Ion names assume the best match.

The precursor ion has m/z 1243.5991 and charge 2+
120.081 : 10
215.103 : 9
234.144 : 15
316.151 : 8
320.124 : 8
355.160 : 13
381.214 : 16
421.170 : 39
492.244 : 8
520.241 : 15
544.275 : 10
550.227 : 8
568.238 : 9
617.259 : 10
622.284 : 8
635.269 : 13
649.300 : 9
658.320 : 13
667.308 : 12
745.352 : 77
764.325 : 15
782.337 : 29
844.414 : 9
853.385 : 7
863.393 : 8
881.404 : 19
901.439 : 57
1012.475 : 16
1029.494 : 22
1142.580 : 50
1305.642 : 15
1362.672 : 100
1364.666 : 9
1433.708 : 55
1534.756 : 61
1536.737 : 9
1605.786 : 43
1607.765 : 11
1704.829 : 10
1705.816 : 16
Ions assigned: y2 +SK = 234.144 | y3 +F = 381.214 | y4 +Y = 544.275 | y5 +N = 658.320 | y6 +S = 745.352 | y7 +V = 844.414 | y8 +G = 901.439 | y9 +Q = 1029.494 | y10 +L = 1142.580 | y11 +Y = 1305.642 | y12 +G = 1362.672 | y13 +A = 1433.708 | y14 +T = 1534.756 | y15 +A = 1605.786 | b2 +DV = 215.103 | b3 +T = 316.151 | b5 +GF = 520.241 | b6 +D = 635.269 | b7 +F = 782.337 | b8 +V = 881.404 | y9-NH3 = 1012.475 | b4-H2O = 355.160 | b6-H2O = 617.259 | b7-H2O = 764.325 | b8-H2O = 863.393 | a5 = 492.244 | internal GFD = 320.124 | internal TGFD = 421.170 | F immonium = 120.081
Leading candidate: DVTGFDFVATAGYLQGVSNYFSK (confidence 0.99)
Elemental formula: C115H164N26O36
Share of listed intensity explained: 88%
Bond coverage: 19 of 22
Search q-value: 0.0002
Protein match: Choice-of-anchor A domain-containing protein (ACA1_164810, L8GRM4)
Position in protein: 395-417
Order not shown by the fragments: D1-V2, G4-F5, S22-K23

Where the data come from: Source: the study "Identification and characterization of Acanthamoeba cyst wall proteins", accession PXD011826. In terms of species, the sample is from Acanthamoeba castellanii str. Neff. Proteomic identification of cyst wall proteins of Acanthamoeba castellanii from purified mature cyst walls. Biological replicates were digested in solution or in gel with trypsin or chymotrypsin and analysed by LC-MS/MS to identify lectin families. Recorded for this sample: strain: Neff; material: purified mature cyst walls. Proteins were subjected to digestion with trypsin.